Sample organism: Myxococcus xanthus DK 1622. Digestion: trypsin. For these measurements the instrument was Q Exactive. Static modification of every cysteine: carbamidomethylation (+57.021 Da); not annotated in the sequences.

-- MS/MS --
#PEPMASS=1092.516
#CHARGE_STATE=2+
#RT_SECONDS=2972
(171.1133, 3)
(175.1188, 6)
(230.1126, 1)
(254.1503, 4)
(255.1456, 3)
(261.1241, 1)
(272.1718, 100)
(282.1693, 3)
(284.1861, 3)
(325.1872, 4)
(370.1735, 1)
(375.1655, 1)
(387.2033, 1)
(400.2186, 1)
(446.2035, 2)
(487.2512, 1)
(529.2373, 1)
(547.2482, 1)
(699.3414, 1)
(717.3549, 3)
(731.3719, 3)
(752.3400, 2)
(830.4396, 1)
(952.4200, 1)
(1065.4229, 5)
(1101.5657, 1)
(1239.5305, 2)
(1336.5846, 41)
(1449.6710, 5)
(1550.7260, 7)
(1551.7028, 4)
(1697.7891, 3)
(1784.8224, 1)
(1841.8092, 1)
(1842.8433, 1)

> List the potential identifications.
AVTAGSFTLPSAEAEAMYDPR (99%)

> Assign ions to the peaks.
[(272.1718, "y2"), (1336.5846, "y12"), (1550.7260, "y14"), (175.1188, "y1"), (1449.6710, "y13"), (254.1503, "b3-H2O"), (325.1872, "b4-H2O"), (1697.7891, "y15"), (717.3549, "b8-H2O"), (171.1133, "b2"), (255.1456, "y2-NH3"), (1239.5305, "y11"), (752.3400, "y6"), (830.4396, "b9-H2O"), (952.4200, "y8"), (400.2186, "b5"), (487.2512, "b6"), (1784.8224, "y16"), (230.1126, "int(TAG)"), (370.1735, "y3-NH3"), (387.2033, "y3")]

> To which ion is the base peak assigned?
Peak m/z 272.1718 -> y2: the last 2 residues (PR), charge 1+.

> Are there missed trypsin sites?
Missed cleavages: none.

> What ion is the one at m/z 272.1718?
The ion observed at m/z 272.1718 is y2. It represents the last 2 residues (PR), charge 1+.